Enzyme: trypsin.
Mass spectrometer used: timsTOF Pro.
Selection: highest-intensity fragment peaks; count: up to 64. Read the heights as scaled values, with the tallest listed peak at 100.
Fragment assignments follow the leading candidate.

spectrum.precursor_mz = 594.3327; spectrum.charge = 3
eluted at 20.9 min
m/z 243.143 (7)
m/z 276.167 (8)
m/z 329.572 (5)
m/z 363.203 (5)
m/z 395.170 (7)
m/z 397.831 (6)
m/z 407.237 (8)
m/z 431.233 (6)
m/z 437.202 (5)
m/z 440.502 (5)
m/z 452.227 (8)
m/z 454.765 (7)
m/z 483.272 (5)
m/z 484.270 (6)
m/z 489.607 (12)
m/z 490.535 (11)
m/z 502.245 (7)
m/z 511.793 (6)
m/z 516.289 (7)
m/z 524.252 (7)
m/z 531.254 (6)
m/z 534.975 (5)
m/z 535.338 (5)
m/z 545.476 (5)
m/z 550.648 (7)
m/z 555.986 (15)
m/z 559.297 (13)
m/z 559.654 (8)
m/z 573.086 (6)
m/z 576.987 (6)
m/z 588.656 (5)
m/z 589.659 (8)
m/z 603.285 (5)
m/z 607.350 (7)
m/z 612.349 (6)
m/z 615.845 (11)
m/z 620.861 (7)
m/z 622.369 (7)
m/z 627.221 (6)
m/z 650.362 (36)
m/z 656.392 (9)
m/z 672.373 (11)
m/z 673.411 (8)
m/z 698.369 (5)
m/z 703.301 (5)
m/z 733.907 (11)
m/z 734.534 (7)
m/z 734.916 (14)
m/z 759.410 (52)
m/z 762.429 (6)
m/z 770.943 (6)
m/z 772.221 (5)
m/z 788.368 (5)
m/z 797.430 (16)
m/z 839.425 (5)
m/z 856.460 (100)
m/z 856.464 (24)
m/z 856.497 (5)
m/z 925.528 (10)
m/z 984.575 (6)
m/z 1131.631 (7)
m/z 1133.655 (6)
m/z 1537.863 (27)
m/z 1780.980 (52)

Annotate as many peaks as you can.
[(431.233, "y3"), (559.297, "y4"), (672.373, "y5"), (759.410, "y6"), (856.464, "y7"), (984.575, "y8"), (1131.631, "y9"), (615.845, "y10^2"), (733.907, "y12^2"), (1537.863, "y13"), (555.986, "y14^3"), (452.227, "b4"), (650.362, "b6"), (797.430, "b7"), (925.528, "b8"), (511.793, "b9^2"), (839.425, "y7-NH3"), (484.270, "y8-NH3^2"), (607.350, "y10-NH3^2"), (656.392, "y11-H2O^2"), (622.369, "a6"), (588.656, "parent-NH3^3"), (1780.980, "parent"), (407.237, "int(AHVV)"), (483.272, "int(HVVF)")]

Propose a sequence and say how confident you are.
DKAHVVFKPSLQQQR
How sure: 0.99
Next best: n/a